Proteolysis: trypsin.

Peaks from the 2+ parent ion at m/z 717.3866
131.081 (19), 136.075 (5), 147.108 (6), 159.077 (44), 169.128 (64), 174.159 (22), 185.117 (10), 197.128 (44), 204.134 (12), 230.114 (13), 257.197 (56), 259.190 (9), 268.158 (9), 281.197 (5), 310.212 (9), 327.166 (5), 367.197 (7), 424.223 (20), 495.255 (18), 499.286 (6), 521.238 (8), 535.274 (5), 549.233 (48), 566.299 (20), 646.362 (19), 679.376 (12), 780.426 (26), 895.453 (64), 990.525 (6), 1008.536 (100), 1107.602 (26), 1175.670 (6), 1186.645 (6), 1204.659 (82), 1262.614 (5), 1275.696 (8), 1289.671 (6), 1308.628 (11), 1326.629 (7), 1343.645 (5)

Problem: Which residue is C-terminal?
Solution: Lysine (K).

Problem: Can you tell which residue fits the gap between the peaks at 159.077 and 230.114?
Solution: The residue mass of alanine (A) is 71.037, which matches the gap of 71.037.

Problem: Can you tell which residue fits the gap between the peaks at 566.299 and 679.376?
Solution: The peaks are 113.077 apart, matching leucine or isoleucine (L/I) with residue mass 113.084.

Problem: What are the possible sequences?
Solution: SAAPVIDTLAAGYGK (99%)

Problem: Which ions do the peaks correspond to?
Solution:
mz,ion
204.134,y2 +GK
367.197,y3 +Y
424.223,y4 +G
495.255,y5 +A
566.299,y6 +A
679.376,y7 +L
780.426,y8 +T
895.453,y9 +D
1008.536,y10 +I
1107.602,y11 +V
1204.659,y12 +P
1275.696,y13 +A
159.077,b2 +SA
230.114,b3 +A
327.166,b4 +P
990.525,y10-18
1186.645,y12-18
131.081,a2
197.128,internal-PV
310.212,internal-PVI
136.075,imm(Y)

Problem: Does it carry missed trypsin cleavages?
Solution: It has none.

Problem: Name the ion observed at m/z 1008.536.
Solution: The signal at m/z 1008.536 corresponds to y10, namely the last 10 residues (IDTLAAGYGK), charge 1+.

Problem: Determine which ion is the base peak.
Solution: mz=1008.536; ion=y10; description=the last 10 residues (IDTLAAGYGK), charge 1+

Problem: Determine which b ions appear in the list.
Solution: b2, b3 and b4.